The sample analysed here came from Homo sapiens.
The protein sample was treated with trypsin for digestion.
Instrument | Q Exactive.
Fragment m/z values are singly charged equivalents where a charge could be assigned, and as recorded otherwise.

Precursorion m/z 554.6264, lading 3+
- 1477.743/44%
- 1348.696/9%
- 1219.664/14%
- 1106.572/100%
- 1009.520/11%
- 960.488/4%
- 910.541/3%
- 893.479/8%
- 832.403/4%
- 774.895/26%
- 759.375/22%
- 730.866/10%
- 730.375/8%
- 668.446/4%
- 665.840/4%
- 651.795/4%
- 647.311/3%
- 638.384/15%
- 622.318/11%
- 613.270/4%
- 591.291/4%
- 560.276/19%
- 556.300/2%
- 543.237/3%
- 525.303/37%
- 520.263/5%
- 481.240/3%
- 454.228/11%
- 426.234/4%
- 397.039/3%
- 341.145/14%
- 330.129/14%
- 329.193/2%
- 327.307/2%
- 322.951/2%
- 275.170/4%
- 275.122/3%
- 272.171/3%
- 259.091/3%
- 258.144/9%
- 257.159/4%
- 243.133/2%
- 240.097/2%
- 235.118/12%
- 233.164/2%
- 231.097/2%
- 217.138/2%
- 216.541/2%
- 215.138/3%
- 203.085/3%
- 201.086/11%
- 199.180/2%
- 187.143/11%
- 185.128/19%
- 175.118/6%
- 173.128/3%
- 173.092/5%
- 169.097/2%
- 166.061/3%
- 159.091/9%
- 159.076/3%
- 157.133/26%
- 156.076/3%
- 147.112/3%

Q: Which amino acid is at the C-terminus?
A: Lysine (K).

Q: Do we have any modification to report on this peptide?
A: No, nothing to report.

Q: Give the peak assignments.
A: 1106.572 [y9]; 1477.743 [y12]; 774.895 [y13^2+]; 157.133 [a2]; 759.375 [y6]; 185.128 [b2]; 1219.664 [y10]; 330.129 [int(AEE)]; 235.118 [int(PH)]; 201.086 [int(AE)]; 622.318 [y5]; 1009.520 [y8]; 730.866 [y12-NH3^2+]; 1348.696 [y11]; 258.144 [y2-NH3]; 730.375 [y12-H2O^2+]; 173.092 [int(AE-CO)]; 275.170 [y2]; 257.159 [y2-H2O]; 665.840 [y11-H2O^2+]; 259.091 [int(EE)]; 215.138 [int(EL-CO)]; 147.112 [y1]; 556.300 [b5]; 243.133 [int(EL)]; 231.097 [int(EE-CO)]

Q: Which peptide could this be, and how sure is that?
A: LAEELPHIHAFEQK (99%)